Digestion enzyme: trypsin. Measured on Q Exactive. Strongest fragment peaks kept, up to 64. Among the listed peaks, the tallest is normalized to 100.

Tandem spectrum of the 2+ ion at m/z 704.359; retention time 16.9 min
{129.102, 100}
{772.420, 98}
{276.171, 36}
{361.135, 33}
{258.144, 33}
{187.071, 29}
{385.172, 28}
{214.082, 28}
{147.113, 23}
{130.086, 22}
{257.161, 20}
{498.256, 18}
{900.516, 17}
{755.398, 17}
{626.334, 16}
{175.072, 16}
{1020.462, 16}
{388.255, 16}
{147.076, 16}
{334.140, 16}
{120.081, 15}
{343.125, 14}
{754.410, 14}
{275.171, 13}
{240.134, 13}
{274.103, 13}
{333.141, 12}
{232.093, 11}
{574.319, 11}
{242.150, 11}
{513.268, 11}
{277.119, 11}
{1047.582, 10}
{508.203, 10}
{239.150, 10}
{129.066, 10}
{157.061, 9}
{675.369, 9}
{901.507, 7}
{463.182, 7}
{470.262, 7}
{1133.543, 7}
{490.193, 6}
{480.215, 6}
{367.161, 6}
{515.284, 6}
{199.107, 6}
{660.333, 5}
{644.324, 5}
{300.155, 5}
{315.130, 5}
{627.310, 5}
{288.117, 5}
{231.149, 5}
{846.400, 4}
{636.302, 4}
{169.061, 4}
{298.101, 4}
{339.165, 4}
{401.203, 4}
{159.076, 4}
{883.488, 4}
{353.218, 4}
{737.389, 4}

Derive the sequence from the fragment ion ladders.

Taking the precursor at m/z 704.359 with its charge of 2+, we get a neutral mass of 1406.703 Da.

Series: y; read from: C-terminus; start: water plus a proton (19.018):
y1 147.113: +128.095 = K
y2 275.171: +128.058 = Q
y3 388.255: +113.084 = L/I
y? 574.319: +186.064 = a gap (could be W, or A + D, or E + G, in either order)
y? 675.369: +101.050 = T
y? 772.420: +97.051 = P
y? 900.516: +128.096 = K
y? 1047.582: +147.066 = F
Spacing between the final y ion and MH+: 360.13 = residues not identified by this step

The b ladder begins at 1.007 (a proton) and is read from the N-terminus:
b2 175.072: +174.065 = a gap (could be A + C, or S + S, in either order)
b3 232.093: +57.021 = G
b4 361.135: +129.042 = E
b5 508.203: +147.068 = F
b6 636.302: +128.099 = K
b? 1020.462: +384.160 = residues not identified by this step
b? 1133.543: +113.081 = L/I
Going from the last b ion to the whole peptide (MH+ minus water): 256.16 = a gap (could be K + Q, in either order)

From these steps alone: <174.065>GEFKPT<186.064>LQK. Read L as L or I.

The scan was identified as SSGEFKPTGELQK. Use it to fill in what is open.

- SS: calculated 174.064, observed 174.065
- GE: calculated 186.064, observed 186.064
Calculated mass 1406.704 Da; observed 1406.703 Da.

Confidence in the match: very strong, 99%
Peak annotations:
Imm-F: 120.081
y1-H2O: 129.102
y1-NH3: 130.086
a2: 147.076
y1: 147.113
b2-H2O: 157.061
int TG: 159.076
int GE-H2O: 169.061
b2: 175.072
int GE: 187.071
int PT: 199.107
b3-H2O: 214.082
b3: 232.093
int LQ: 242.150
y2-H2O: 257.161
y2-NH3: 258.144
int SGE: 274.103
y2: 275.171
int FK: 276.171
int EF: 277.119
int TGE: 288.117
int GEL: 300.155
a4: 333.141
int GEF: 334.140
b4-H2O: 343.125
b4: 361.135
int PTGE: 385.172
y3: 388.255
int TGEL: 401.203
b5-H2O: 490.193
int PTGEL: 498.256
b5: 508.203
y5: 574.319
b6: 636.302
y6: 675.369
y7-H2O: 754.410
y7-NH3: 755.398
y7: 772.420
y8-NH3: 883.488
y8: 900.516
b10: 1020.462
y9: 1047.582
b11: 1133.543